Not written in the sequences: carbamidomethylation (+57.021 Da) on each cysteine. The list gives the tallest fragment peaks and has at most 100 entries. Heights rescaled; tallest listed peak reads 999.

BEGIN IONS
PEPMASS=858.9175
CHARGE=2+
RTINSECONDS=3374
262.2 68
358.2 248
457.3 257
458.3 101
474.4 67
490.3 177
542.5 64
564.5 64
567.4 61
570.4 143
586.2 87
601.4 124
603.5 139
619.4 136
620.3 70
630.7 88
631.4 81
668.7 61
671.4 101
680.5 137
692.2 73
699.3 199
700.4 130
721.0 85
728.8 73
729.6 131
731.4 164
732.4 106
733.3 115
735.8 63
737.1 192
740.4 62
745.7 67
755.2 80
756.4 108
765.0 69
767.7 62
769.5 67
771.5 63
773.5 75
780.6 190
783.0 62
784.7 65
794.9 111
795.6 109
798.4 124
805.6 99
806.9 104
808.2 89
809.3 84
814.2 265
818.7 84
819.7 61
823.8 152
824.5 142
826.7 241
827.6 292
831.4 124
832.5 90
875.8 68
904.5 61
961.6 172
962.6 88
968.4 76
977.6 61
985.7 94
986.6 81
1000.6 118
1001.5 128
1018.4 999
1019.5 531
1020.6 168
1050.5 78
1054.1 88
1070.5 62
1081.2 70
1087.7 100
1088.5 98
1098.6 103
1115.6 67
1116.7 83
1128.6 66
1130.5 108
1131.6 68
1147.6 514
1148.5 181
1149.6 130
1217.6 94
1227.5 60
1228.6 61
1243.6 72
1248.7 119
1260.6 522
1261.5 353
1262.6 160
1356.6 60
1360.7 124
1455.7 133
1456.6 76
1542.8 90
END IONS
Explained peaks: 262.2 -> y2+; 358.2 -> b3+; 457.3 -> b4+; 458.3 -> b4+ M+1; 490.3 -> y4+; 542.5 -> a5+; 570.4 -> b5+; 619.4 -> y5+; 620.3 -> y5+ M+1; 671.4 -> a6+; 680.5 -> y12++; 699.3 -> b6+; 732.4 -> y6+; 737.1 -> y13++; 756.4 -> b7+; 961.6 -> y8+; 962.6 -> y8+ M+1; 968.4 -> b9-NH3+; 1018.4 -> y9+; 1019.5 -> y9+ M+1; 1070.5 -> a10+; 1098.6 -> b10+; 1130.5 -> y10-NH3+; 1131.6 -> y10-NH3+ M+1; 1147.6 -> y10+; 1148.5 -> y10+ M+1; 1227.5 -> b11+; 1243.6 -> y11-NH3+; 1260.6 -> y11+; 1261.5 -> y11+ M+1; 1356.6 -> b12+; 1455.7 -> b13+; 1456.6 -> b13+ M+1; 1542.8 -> b14+
Top hit: DELVLEGNDLEEVSR
Certainty: 99%
Not ruled out: none
Mods: none
Precursor error: -0.5 ppm
Bond coverage: 12 of 14
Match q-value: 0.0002

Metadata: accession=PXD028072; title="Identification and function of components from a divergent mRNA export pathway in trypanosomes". This one is from Trypanosoma cruzi Dm28c. Experimental condition: strain: Dm28c; genotype: wild type. The proteins had been digested by trypsin. Instrument: LTQ Orbitrap XL ETD. Fragment m/z values are accurate only to about 0.5.